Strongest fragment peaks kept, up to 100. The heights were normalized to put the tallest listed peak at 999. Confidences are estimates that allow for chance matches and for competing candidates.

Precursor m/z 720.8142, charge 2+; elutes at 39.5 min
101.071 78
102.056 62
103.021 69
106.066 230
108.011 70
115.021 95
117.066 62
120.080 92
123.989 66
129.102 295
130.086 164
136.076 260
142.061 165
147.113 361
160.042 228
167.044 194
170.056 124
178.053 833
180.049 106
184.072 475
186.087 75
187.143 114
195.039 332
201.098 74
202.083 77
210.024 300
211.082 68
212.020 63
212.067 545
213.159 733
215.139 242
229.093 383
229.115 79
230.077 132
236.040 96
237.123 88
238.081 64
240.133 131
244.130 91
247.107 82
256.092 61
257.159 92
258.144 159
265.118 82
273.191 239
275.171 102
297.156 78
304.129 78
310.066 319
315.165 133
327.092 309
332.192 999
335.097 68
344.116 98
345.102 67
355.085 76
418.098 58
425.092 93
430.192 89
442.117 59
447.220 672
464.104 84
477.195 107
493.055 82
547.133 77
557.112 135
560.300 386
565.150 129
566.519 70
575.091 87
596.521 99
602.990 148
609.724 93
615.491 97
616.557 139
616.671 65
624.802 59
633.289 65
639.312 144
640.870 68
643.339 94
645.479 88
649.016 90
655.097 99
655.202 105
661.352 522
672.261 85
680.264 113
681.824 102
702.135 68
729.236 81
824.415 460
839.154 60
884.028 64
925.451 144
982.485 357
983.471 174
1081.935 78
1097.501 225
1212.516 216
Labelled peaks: 147.113 y1 +K; 275.171 y2 +Q; 332.192 y3 +G; 447.220 y4 +D; 560.300 y5 +I; 661.352 y6 +T; 824.415 y7 +Y; 925.451 y8 +T; 982.485 y9 +G; 1097.501 y10 +D; 229.093 b2 +NN; 344.116 b3 +D; 129.102 y1-18; 130.086 y1-17; 257.159 y2-18; 258.144 y2-17; 315.165 y3-17; 430.192 y4-17; 643.339 y6-18; 211.082 b2-18; 212.067 b2-17; 327.092 b3-17; 442.117 b4-17; 201.098 a2; 186.087 int(GQ); 187.143 int(TI-28); 202.083 int(ND-28); 215.139 int(TI); 230.077 int(ND); 237.123 int(TY-28); 247.107 int(TY-18); 265.118 int(TY); 345.102 int(NDD); 101.071 imm Q; 136.076 imm Y
Plausible peptides: {"NNDDGTYTIDGQK": "almost certain"}
Calculated mass: 1439.6165 Da
Precursor mass error: -1.8 ppm
Share of listed intensity explained: 47%
Bonds covered: 11 of 12
Neutral mass: 1439.614 Da

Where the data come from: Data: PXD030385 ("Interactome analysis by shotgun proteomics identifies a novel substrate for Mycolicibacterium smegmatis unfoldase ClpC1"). Derived from Mycolicibacterium smegmatis MC2 155. Recorded for this sample: strain: MC2155; treatment: anti-FLAG co-immunoprecipitation. Digestion enzyme: trypsin. Note that the instrument was Q Exactive.